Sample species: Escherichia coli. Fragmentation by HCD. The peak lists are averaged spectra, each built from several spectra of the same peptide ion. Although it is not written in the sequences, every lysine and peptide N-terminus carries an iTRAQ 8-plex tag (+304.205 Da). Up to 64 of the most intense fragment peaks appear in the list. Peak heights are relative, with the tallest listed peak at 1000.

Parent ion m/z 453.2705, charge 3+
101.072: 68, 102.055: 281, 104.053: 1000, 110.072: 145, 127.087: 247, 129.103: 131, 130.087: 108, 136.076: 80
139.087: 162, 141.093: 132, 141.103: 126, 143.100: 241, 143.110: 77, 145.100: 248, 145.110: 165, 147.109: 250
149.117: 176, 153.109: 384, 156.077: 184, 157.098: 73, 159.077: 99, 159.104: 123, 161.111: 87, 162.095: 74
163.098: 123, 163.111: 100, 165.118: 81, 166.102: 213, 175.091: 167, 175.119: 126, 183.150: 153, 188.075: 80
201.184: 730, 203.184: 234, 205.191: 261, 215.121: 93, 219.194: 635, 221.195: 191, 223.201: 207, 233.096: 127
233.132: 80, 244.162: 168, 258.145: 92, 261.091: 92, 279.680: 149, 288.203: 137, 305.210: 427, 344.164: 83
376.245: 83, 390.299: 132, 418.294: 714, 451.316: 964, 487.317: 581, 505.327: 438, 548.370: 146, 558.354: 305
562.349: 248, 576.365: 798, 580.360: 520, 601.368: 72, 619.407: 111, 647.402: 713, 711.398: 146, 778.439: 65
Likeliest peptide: ISAAMEK (high)
Mods: only the fixed ones
Chemical formula: C45[13C]14H104N14[15N]2O17S
Calculated monoisotopic mass: 1356.7896 Da
Backbone bonds with an ion: 6 of 6
Protein: ATP synthase subunit delta (atpH, P0ABA4)
Taxon: Escherichia coli
Residues the ladder does not order: none
Peak annotations:
imm E	102.055
imm M	104.053
internal-SA	159.077
internal-ME-CO	233.096
internal-ME	261.091
whole tag	305.210
a1	390.299
b1	418.294
y1	451.316
b2-H2O	487.317
b2	505.327
a3	548.370
b3-H2O	558.354
y2-H2O	562.349
b3	576.365
y2	580.360
a4	619.407
b4	647.402
y3	711.398
b5	778.439